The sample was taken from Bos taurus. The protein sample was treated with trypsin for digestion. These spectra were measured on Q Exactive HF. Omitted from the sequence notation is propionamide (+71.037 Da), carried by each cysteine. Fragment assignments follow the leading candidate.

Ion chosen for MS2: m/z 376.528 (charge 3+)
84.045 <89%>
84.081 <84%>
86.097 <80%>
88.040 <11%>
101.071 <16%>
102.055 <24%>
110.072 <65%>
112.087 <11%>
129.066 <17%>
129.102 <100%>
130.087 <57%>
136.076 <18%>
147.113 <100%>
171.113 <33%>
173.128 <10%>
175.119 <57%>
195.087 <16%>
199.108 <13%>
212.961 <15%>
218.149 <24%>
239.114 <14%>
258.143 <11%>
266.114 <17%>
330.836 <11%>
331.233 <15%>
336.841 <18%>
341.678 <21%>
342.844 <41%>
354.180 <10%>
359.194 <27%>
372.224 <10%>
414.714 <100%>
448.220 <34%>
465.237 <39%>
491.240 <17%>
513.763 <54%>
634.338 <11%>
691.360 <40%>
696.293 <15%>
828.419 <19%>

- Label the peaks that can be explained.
  y1 +K	147.113
y2 +A	218.149
y3 +L	331.233
y6 +SSE	634.338
y7 +G	691.360
y8 +H	828.419
y8^2	414.714
y9^2 +T	465.237
y10^2 +P	513.763
y10^3	342.844
b2 +TP	199.108
b10^2	491.240
y1-H2O	129.102
y1-NH3	130.087
a2	171.113
int(HG)	195.087
int(TH)	239.114
immonium E-H2O	84.045
immonium K-NH3	84.081
immonium L/I	86.097
immonium E	102.055
immonium H	110.072

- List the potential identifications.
  TPTHGSSELAK
Chance of being right: 99%